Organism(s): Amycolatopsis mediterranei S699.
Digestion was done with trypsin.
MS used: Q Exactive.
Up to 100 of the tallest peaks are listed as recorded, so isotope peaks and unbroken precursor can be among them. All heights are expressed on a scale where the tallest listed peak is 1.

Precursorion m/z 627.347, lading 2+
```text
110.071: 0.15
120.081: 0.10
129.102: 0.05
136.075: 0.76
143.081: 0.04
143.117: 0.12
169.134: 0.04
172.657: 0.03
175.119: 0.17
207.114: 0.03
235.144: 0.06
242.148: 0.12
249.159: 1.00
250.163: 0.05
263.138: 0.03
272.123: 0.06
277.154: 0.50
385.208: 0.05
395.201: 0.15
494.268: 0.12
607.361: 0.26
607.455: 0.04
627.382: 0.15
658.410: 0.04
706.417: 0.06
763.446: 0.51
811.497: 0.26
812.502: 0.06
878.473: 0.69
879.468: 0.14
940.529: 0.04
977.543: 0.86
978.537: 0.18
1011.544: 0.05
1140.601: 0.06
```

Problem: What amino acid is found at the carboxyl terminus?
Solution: Arginine (R)

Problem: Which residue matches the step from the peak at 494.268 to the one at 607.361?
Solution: Difference 113.093, in line with leucine or isoleucine (L/I) (residue mass 113.084).

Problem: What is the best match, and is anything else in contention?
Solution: LYVDGVLVGYR
Match confidence: 99%
Lower-ranked matches: n/a

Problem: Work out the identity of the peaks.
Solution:
- 136.075: immonium Y
- 175.119: y1
- 235.144: YV-CO internal
- 249.159: a2
- 250.163: a2 isotope
- 263.138: YV internal
- 272.123: VDG internal
- 277.154: b2
- 385.208: DGVL internal
- 395.201: y3
- 494.268: y4
- 607.361: y5
- 706.417: y6
- 763.446: y7
- 878.473: y8
- 879.468: y8 isotope
- 977.543: y9
- 1140.601: y10

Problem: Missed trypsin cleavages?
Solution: None present.

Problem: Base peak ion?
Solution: m/z: 249.159 | Ion: a2 | Description: the first 2 residues (LY), charge 1+, minus CO

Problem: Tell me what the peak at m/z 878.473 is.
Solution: Ion: y8. m/z: 878.473. Corresponds to the last 8 residues (DGVLVGYR), charge 1+.

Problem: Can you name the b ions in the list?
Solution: b2.